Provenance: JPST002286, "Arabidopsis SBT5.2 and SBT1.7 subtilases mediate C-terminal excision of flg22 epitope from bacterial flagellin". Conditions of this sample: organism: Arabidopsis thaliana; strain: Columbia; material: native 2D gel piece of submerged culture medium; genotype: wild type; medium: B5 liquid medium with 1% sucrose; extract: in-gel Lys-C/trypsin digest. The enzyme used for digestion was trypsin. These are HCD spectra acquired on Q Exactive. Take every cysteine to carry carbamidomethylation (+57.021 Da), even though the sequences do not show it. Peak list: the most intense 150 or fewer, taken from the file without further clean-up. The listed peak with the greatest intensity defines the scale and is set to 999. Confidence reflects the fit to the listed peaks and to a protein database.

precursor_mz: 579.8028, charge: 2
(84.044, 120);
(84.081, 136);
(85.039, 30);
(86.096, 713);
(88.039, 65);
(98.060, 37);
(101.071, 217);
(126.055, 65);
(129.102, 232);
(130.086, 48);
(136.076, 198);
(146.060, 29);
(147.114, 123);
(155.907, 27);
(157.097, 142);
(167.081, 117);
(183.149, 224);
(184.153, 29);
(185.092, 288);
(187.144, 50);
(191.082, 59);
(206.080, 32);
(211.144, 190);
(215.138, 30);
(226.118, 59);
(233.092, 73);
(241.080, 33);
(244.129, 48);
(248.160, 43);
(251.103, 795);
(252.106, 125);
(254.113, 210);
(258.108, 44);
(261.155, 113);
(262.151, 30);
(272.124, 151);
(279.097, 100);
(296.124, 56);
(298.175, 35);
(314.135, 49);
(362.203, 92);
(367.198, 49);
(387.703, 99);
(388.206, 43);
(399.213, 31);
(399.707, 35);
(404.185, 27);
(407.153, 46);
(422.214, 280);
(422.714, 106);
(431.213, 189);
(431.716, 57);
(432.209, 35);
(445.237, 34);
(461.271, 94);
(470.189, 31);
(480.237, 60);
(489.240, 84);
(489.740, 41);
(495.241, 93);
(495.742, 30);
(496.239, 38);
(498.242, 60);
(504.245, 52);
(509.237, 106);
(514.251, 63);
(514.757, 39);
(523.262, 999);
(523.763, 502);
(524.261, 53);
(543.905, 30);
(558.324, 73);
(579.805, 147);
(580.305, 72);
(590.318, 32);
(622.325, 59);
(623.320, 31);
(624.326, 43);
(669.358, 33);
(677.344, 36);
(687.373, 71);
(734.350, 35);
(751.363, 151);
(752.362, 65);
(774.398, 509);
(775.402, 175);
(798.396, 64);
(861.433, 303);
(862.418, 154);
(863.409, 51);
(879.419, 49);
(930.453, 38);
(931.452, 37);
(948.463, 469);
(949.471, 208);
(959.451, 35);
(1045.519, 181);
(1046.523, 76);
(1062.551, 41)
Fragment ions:
mz,ion
523.262,y10²⁺
86.096,imm(L/I)
774.398,y7
523.763,y10²⁺ isotope
948.463,y9
861.433,y8
185.092,int PS
422.214,y8-H2O²⁺
129.102,y1-H2O
183.149,a2
254.113,int PSS-H2O
949.471,y9 isotope
211.144,b2
431.213,y8²⁺
1045.519,y10
775.402,y7 isotope
272.124,int PSS
579.805,precursor²⁺
157.097,int PS-CO
84.081,imm(K-NH3)
147.114,y1
84.044,imm(E-H2O)
167.081,int PS-H2O
261.155,y2
422.714,y8-H2O²⁺ isotope
387.703,y7²⁺
461.271,y4
1046.523,y10 isotope
580.305,precursor²⁺ isotope
514.251,y10-H2O²⁺
431.716,y8²⁺ isotope
296.124,int PSE-H2O
524.261,y10²⁺ 2nd isotope
314.135,int PSE
367.198,b4-H2O
244.129,y2-NH3
130.086,y1-NH3
388.206,y7²⁺ isotope
514.757,y10-H2O²⁺ isotope
930.453,y9-H2O
931.452,y9-H2O isotope
677.344,y6
298.175,b3
590.318,y5
184.153,a2 isotope
First choice: IPSSPSESLNK (confident, 99%)
Molecular formula: C49H83N13O19
Theoretical neutral mass: 1157.5928 Da
Explained intensity: 66%
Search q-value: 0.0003
Protein match: Early nodulin-like protein 13 (ENODL13, Q8LC95)
Probable second peptide in the scan: DYQELM[Oxidation]NTK/2 at m/z 579.26, with y2 248.160, b2 279.097, y3 362.203, b3 407.153, y4 509.237, y5 622.325, y6 751.363, y7 879.419